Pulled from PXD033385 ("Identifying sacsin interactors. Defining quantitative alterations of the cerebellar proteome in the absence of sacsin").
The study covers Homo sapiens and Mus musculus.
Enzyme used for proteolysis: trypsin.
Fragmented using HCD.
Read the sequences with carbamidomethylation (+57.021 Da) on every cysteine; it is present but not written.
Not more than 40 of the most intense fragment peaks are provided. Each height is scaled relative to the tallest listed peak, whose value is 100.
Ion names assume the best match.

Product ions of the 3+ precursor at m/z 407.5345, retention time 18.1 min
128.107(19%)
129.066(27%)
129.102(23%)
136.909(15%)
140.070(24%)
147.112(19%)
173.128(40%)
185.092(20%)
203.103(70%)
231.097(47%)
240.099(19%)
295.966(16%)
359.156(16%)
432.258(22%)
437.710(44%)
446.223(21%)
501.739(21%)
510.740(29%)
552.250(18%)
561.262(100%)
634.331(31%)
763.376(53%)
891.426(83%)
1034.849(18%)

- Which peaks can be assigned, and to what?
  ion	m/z
y1	147.112
y3	432.258
y4	634.331
y5	763.376
y6	891.426
y6++	446.223
y7++	510.740
y8++	561.262
y1-H2O	129.102
y6-NH3++	437.710
y7-H2O++	501.739
y8-H2O++	552.250
a2	173.128
int(TE-CO)	203.103
int(TE)	231.097
int(TEQ)	359.156

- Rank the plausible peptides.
  VTEQEW[+15.9949]REK
Estimated probability: 0.90

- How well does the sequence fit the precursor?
  The calculated value is m/z 407.5350, and the resulting error is -1.3 ppm.

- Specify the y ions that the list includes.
  y1, y3, y4, y5, y6, y7 and y8.

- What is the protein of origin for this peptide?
  Clathrin light chain B (CLTB, P09497, Homo sapiens), residues 123 to 131; the same sequence is also encoded elsewhere (other genes: 1).

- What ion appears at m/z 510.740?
  mz=510.740; ion=y7++; description=the last 7 residues (EQEWREK), charge 2+